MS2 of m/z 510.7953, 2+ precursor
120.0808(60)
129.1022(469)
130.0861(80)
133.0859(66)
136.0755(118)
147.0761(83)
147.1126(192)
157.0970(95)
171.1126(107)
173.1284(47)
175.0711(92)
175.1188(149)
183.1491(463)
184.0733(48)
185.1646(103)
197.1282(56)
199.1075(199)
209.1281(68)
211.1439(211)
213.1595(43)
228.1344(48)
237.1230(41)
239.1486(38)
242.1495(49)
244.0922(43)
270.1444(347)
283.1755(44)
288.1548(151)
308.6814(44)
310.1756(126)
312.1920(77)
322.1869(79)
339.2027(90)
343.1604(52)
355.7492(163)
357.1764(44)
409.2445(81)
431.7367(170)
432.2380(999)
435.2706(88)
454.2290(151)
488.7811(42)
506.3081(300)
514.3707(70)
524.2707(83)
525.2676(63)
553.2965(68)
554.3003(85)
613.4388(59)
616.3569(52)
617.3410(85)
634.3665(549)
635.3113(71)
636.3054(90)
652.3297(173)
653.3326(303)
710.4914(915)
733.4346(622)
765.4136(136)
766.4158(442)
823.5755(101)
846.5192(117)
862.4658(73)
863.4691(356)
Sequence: SSIVQALFR
Confidence in the match: 0.99
Elemental formula: C46H77N13O13 | Theoretical neutral mass: 1019.5764 Da | Mass error: -0.3 ppm | Source protein: Multidrug resistance-associated abc transporter (A0A0F7SL25) | Taxon: Phaffia rhodozyma | Precursor neutral mass: 1019.576 Da | Residues the ladder does not order: none
Annotated peaks: Imm-F (120.0808), a2 (147.0761), b2 (175.0711), y1 (175.1188), b3-H2O (270.1444), b3 (288.1548), y2 (322.1869), y3 (435.2706), y4 (506.3081), y5-NH3 (617.3410), y5 (634.3665), y6 (733.4346), y7 (846.5192)
Likely also present: TPIPVILLR, 2+, precursor 511.34. Ions: b2 (199.1075), b3 (312.1920), b4 (409.2445), y4 (514.3707), y5 (613.4388), y6 (710.4914), y7 (823.5755)

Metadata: The sample analysed here came from Phaffia rhodozyma. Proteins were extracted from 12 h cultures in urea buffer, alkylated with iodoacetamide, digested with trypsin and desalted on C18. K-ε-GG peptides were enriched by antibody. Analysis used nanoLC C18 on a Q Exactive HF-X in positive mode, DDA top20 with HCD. Recorded for this sample: strain: CBS 6938; material: cells; time: 12 h culture; extract: K-ε-GG ubiquitin remnant peptide enrichment. Digestion of the proteins employed trypsin. MS2 spectra: HCD, acquired on Q Exactive HF-X.